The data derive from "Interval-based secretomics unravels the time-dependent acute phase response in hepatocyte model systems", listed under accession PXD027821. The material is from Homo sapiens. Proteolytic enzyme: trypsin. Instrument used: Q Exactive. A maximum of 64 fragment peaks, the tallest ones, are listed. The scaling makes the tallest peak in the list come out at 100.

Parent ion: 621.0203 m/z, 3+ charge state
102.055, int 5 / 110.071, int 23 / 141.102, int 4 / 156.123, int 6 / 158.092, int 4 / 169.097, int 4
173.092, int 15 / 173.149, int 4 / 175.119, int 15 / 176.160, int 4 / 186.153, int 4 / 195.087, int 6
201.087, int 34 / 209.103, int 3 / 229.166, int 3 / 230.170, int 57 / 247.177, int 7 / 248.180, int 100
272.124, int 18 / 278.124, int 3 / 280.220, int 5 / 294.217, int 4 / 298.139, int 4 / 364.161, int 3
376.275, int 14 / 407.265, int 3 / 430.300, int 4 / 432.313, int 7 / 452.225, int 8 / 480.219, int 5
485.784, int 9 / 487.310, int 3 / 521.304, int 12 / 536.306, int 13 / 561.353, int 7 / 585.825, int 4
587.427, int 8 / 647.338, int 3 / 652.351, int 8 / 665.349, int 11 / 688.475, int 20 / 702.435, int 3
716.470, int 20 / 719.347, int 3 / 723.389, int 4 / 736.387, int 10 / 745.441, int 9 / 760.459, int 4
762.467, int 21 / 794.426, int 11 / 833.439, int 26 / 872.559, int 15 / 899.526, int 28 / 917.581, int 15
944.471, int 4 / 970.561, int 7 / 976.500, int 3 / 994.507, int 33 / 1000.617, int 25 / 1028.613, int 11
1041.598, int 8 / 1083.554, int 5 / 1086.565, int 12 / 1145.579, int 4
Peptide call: (+229.16)-K(+229.16)EPSQPAEC(+57.02)K(+229.16) (confident)
PTMs: a TMT 6/10/11-plex tag on the N-terminus, a TMT 6/10/11-plex tag on K1, carbamidomethylation on C9 and a TMT 6/10/11-plex tag on K10
Molecular formula: C72[13C]12H140N17[15N]3O24S
Theoretical neutral mass: 1860.0384 Da
Mass error: +0.4 ppm
Share of listed intensity explained: 32%
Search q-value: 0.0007
Protein match: Isoform 2 of Nucleosome assembly protein 1-like 4 (NAP1L4, Q99733-2)
Protein's organism: Homo sapiens
Measured neutral mass: 1860.039 Da
Peaks accounted for:
mz,ion
102.055,immonium E
230.170,whole tag
294.217,b1²⁺
298.139,PAE internal
376.275,y1
407.265,b3²⁺
536.306,y2
587.427,b1
647.338,y3-H2O
665.349,y3
688.475,a2
716.470,b2
736.387,y4
833.439,y5
944.471,y6-NH3
1000.617,a5
1028.613,b5
1145.579,y8